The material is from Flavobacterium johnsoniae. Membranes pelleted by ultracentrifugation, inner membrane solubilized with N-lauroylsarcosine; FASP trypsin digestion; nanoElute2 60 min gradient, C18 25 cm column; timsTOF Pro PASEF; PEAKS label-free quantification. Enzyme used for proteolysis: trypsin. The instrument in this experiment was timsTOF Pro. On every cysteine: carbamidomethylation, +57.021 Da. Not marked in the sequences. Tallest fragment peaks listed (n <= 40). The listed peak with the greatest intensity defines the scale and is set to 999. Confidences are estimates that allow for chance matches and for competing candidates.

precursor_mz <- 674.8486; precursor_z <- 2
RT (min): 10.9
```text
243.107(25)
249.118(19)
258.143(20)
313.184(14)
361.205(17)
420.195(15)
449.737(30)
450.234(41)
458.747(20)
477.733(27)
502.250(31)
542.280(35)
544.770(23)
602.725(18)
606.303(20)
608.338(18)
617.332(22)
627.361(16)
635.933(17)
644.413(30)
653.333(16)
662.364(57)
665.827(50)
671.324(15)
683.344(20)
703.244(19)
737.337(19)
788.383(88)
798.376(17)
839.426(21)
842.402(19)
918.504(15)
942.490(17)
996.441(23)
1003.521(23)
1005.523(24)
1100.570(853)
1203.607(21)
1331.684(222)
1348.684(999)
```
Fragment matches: 1348.684 precursor | 1100.570 y(11) | 788.383 y(8) | 450.234 y(9)-NH3++ | 542.280 y(11)-NH3++ | 449.737 y(9)-H2O++ | 243.107 internal GNA | 1003.521 y(10) | 617.332 y(6) | 458.747 y(9)++ | 361.205 y(3)
Plausible peptides:
1. FTPSKGNAQGVDK (confidence 0.99)
Chemical formula: C58H93N17O20; Calculated mass: 1347.6783 Da; Error: +3.2 ppm; Share of listed intensity explained: 72%; Bonds covered: 6 of 12; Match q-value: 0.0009; Measured neutral mass: 1347.683 Da; Specificity: one end was not made by the enzyme; Order not shown by the fragments: F1-T2, G6-N7, A8-G10, V11-K13